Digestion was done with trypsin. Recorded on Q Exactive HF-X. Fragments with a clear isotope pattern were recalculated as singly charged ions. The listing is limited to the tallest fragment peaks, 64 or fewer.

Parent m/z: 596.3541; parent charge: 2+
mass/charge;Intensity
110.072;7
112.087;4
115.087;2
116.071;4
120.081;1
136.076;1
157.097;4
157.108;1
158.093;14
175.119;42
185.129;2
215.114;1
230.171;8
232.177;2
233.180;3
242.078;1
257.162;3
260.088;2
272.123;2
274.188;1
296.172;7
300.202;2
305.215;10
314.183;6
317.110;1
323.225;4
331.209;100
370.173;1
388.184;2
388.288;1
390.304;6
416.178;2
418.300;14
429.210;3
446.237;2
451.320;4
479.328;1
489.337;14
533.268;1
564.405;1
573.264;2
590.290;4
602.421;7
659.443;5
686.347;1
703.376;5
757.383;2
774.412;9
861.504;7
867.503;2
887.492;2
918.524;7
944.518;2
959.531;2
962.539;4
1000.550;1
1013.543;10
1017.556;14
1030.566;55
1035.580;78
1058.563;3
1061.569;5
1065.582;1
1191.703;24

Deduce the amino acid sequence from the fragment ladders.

Since the precursor at m/z 596.3541 has charge 2+, its neutral mass is 1190.694 Da.

y ions: C-terminus first, starting mass water plus a proton (19.018):
y1 175.119: +156.101 = R
y2 274.188: +99.069 = V
y3 331.209: +57.021 = G
y4 446.237: +115.028 = D
y5 533.268: +87.031 = S
y6 590.290: +57.022 = G
y7 703.376: +113.086 = L/I
y8 774.412: +71.036 = A
Whole peptide (MH+) minus the last y ion: 417.29 = L/I with the terminal +304.21

In the b series, reading runs from the N-terminus and begins at a proton (1.007):
b1 418.300: +417.293 = L/I with the terminal +304.21
b2 489.337: +71.037 = A
b3 602.421: +113.084 = L/I
b4 659.443: +57.022 = G
b6 861.504: +202.061 = tentatively A + M, or C + V, or D + S, order unknown
b7 918.524: +57.020 = G
Taking water and the last b ion from MH+ leaves 255.17 = tentatively R + V, order unknown

The peptide comes out as [+304.2071]-LALGSDGVR, calculated mass 1190.694 Da. The masses do not tell L from I, so that choice is not read from the ladders.

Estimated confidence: 99%
Fragment annotation: y1+ at 175.119, y2+ at 274.188, y3+ at 331.209, y4+ at 446.237, y5+ at 533.268, y6+ at 590.290, y7+ at 703.376, y8+ at 774.412, b1+ at 418.300, b2+ at 489.337, b3+ at 602.421, b4+ at 659.443, b6+ at 861.504, b7+ at 918.524, y1-H2O+ at 157.108, y1-NH3+ at 158.093, y2-NH3+ at 257.162, y3-NH3+ at 314.183, y4-NH3+ at 429.210, y6-NH3+ at 573.264, y7-NH3+ at 686.347, y8-NH3+ at 757.383, a1+ at 390.304, parent+ at 1191.703, GV internal at 157.097, AL internal at 185.129, GSD-H2O internal at 242.078, GSD internal at 260.088, DGV internal at 272.123, GSDG internal at 317.110, imm R-NH3 at 112.087, intact tag at 305.215